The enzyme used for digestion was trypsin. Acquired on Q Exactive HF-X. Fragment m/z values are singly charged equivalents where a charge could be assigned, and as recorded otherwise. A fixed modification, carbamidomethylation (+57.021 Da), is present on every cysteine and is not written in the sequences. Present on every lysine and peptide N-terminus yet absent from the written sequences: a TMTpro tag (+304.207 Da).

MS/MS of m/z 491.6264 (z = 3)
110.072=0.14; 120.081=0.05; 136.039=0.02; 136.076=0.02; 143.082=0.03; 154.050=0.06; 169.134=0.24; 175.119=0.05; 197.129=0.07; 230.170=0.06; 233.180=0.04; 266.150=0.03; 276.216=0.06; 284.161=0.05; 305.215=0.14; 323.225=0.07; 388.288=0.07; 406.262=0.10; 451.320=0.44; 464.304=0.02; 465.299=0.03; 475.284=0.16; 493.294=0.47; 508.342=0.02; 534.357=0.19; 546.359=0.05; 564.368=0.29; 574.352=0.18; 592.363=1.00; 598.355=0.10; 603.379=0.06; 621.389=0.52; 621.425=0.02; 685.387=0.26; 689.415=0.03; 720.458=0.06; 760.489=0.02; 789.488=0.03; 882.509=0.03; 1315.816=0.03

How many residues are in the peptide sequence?
Its length is 8 residues.

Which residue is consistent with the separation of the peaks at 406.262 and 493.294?
A gap of 87.032 fits serine (S), residue mass 87.032.

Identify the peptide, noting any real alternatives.
TSVPVSM[Oxidation]K
Chance of being right: 0.99

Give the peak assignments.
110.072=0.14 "n/a"; 120.081=0.05 "n/a"; 136.039=0.02 "n/a"; 136.076=0.02 "n/a"; 143.082=0.03 "n/a"; 154.050=0.06 "n/a"; 169.134=0.24 "internal-VP-28"; 175.119=0.05 "n/a"; 197.129=0.07 "internal-VP"; 230.170=0.06 "n/a"; 233.180=0.04 "n/a"; 266.150=0.03 "internal-SVP-18"; 276.216=0.06 "n/a"; 284.161=0.05 "internal-SVP"; 305.215=0.14 "intact tag"; 323.225=0.07 "n/a"; 388.288=0.07 "n/a"; 406.262=0.10 "b1"; 451.320=0.44 "y1"; 464.304=0.02 "n/a"; 465.299=0.03 "a2"; 475.284=0.16 "b2-18"; 493.294=0.47 "b2"; 508.342=0.02 "n/a"; 534.357=0.19 "y2-64"; 546.359=0.05 "n/a"; 564.368=0.29 "a3"; 574.352=0.18 "b3-18"; 592.363=1.00 "b3"; 598.355=0.10 "y2"; 603.379=0.06 "n/a"; 621.389=0.52 "y3-64"; 621.425=0.02 "n/a"; 685.387=0.26 "y3"; 689.415=0.03 "b4"; 720.458=0.06 "y4-64"; 760.489=0.02 "n/a"; 789.488=0.03 "n/a"; 882.509=0.03 "n/a"; 1315.816=0.03 "n/a"

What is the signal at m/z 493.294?
At m/z 493.294 the ion is b2, which denotes the first 2 residues (TS), charge 1+.

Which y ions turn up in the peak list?
y1, y2 and y3.